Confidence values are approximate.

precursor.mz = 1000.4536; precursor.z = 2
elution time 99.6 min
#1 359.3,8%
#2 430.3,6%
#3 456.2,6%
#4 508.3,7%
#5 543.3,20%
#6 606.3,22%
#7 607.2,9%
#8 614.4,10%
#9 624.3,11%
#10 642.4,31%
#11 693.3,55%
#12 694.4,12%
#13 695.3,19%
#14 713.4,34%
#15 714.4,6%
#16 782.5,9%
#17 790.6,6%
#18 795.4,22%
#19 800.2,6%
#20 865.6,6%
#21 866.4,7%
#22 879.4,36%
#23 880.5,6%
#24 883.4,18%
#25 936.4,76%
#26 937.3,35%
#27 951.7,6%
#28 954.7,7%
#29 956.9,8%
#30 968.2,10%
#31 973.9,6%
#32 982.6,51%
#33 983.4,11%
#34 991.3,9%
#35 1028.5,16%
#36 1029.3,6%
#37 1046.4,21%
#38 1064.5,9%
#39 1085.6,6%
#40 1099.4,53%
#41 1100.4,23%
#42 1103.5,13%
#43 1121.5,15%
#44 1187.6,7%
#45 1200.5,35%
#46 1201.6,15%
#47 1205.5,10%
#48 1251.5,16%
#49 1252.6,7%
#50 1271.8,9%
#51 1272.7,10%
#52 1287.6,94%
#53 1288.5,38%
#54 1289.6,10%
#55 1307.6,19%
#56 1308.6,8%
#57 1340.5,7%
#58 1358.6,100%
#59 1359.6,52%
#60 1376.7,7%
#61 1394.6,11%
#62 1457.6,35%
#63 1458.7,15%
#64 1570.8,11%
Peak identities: [(606.3, "y5"), (693.3, "y6 +S"), (879.4, "y7 +W"), (936.4, "y8 +G"), (1099.4, "y9 +Y"), (1200.5, "y10 +T"), (1287.6, "y11 +S"), (1358.6, "y12 +A"), (1457.6, "y13 +V"), (1570.8, "y14 +L"), (956.9, "y17++ +PC[Propionamide]A"), (359.3, "b3 +SPC[Propionamide]"), (430.3, "b4 +A"), (543.3, "b5 +L"), (642.4, "b6 +V"), (713.4, "b7 +A"), (1064.5, "b10 +STY"), (1121.5, "b11 +G"), (1307.6, "b12 +W"), (1394.6, "b13 +S"), (1340.5, "y12-H2O"), (624.3, "b6-H2O"), (695.3, "b7-H2O"), (782.5, "b8-H2O"), (883.4, "b9-H2O"), (1046.4, "b10-H2O"), (1103.5, "b11-H2O"), (1376.7, "b13-H2O"), (614.4, "a6"), (991.3, "prec-H2O++"), (607.2, "y5 isotope"), (694.4, "y6 isotope"), (714.4, "b7 isotope"), (880.5, "y7 isotope"), (937.3, "y8 isotope"), (1100.4, "y9 isotope"), (1201.6, "y10 isotope"), (1288.5, "y11 isotope"), (1308.6, "b12 isotope"), (1359.6, "y12 isotope"), (1458.7, "y13 isotope")]
Candidate peptides:
1) SPC[Propionamide]ALVASTYGWSGNMER (confidence 0.70)

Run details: Species: Magallana gigas. Conditions of this sample: material: gill mitochondria; extract: phosphoprotein-enriched mitochondrial proteins. The sample was digested using trypsin. Ion dissociation was performed by CID. Fragment m/z values are accurate only to about 0.5.